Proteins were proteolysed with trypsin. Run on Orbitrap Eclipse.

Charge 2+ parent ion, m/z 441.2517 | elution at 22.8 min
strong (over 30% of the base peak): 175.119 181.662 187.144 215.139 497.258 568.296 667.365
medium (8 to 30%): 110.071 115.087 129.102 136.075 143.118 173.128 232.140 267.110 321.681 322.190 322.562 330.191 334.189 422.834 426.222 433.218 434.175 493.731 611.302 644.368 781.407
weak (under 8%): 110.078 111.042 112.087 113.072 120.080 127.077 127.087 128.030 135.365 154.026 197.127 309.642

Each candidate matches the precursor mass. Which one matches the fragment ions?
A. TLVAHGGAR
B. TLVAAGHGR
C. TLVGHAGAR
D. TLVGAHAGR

Chosen: B (TLVAAGHGR). How many b and y ions does each candidate match? 6 for A, 8 for B, 5 for C and 6 for D.

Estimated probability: 99%
Assigned peaks: [(187.144, "a2"), (667.365, "y7"), (568.296, "y6"), (215.139, "b2"), (175.119, "y1"), (497.258, "y5"), (110.071, "imm H"), (426.222, "y4"), (334.189, "y7(2+)"), (232.140, "y2"), (197.127, "b2-H2O"), (112.087, "imm R-NH3")]